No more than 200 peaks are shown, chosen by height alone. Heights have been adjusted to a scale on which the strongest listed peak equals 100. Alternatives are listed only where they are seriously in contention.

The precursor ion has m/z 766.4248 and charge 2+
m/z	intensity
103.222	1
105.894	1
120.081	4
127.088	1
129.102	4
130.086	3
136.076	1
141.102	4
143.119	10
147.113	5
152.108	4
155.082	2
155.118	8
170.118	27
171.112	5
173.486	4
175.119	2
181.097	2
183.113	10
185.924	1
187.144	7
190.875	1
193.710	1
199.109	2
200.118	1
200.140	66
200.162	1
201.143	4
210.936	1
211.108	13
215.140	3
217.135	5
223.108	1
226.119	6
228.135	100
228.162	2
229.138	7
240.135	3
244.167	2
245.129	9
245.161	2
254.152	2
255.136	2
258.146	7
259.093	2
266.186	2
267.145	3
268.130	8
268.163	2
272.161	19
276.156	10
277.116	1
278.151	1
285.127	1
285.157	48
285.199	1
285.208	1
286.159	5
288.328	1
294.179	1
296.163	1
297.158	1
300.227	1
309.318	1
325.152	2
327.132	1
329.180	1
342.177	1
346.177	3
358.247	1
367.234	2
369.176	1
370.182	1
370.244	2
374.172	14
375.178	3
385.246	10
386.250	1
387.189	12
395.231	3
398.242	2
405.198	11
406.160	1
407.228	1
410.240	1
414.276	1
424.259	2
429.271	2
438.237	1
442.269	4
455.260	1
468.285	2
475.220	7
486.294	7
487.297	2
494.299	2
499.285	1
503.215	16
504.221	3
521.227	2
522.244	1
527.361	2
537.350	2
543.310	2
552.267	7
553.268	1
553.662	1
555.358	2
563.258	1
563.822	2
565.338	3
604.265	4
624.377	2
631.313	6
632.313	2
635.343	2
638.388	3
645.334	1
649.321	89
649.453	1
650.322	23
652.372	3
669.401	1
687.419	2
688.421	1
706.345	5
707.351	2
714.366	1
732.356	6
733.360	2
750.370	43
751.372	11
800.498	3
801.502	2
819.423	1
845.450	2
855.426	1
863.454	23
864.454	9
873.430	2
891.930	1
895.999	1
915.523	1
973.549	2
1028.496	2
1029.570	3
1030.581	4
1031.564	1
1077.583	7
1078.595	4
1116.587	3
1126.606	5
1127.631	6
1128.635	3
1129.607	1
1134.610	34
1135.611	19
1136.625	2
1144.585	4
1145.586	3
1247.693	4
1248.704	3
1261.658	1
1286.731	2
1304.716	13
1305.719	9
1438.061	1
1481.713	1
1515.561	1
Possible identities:
1. NLGIGK(hib)ITPFEEK (high)
Modifications: hydroxyisobutyrylation on K6
Formula: C70H114N16O22
Calculated monoisotopic mass: 1530.8294 Da
Precursor error: +3.7 ppm
Backbone bonds with an ion: 11 of 12
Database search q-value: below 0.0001
Source protein: Malate dehydrogenase, mitochondrial (Mdh2, P08249)
Location: 302-314
Precursor neutral mass: 1530.835 Da
Ion assignments:
- 120.081: imm(F)
- 129.102: y1-H2O+
- 130.086: y1-NH3+
- 143.119: internal-LG-CO
- 147.113: y1+
- 171.112: internal-LG
- 181.097: internal-TP-H2O
- 187.144: internal-IT-CO
- 199.109: internal-TP
- 200.140: a2+
- 201.143: a2+ isotope
- 211.108: b2-NH3+
- 215.140: internal-IT
- 217.135: internal-PF-CO
- 228.135: b2+
- 229.138: b2+ isotope
- 244.167: internal-GK(hib)-CO
- 245.129: internal-PF
- 258.146: y2-H2O+
- 259.093: internal-EE
- 267.145: b3-H2O+
- 268.130: b3-NH3+
- 272.161: internal-GK(hib)
- 276.156: y2+
- 285.157: b3+
- 286.159: b3+ isotope
- 346.177: internal-TPF
- 370.244: a4+
- 374.172: internal-PFE
- 375.178: internal-PFE isotope
- 385.246: internal-IGK(hib)
- 386.250: internal-IGK(hib) isotope
- 387.189: y3-H2O+
- 398.242: b4+
- 405.198: y3+
- 406.160: internal-FEE
- 429.271: internal-K(hib)IT
- 438.237: b5-NH3+
- 442.269: b8++
- 455.260: b5+
- 475.220: internal-TPFE
- 486.294: internal-GK(hib)IT
- 487.297: internal-GK(hib)IT isotope
- 503.215: internal-PFEE
- 504.221: internal-PFEE isotope
- 552.267: y4+
- 553.268: y4+ isotope
- 631.313: y5-H2O+
- 632.313: y5-H2O+ isotope
- 649.321: y5+
- 650.322: y5+ isotope
- 652.372: b6-NH3+
- 669.401: b6+
- 732.356: y6-H2O+
- 733.360: y6-H2O+ isotope
- 750.370: y6+
- 751.372: y6+ isotope
- 845.450: y7-H2O+
- 863.454: y7+
- 864.454: y7+ isotope
- 1077.583: y8+
- 1078.595: y8+ isotope
- 1116.587: y9-H2O+
- 1134.610: y9+
- 1135.611: y9+ isotope
- 1247.693: y10+
- 1248.704: y10+ isotope
- 1304.716: y11+
- 1305.719: y11+ isotope

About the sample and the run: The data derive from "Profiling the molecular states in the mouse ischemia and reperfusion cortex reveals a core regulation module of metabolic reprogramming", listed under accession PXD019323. Material from Mus musculus was analysed. Digestion protease: trypsin. Fragmentation was carried out by HCD, with Q Exactive Plus as the instrument.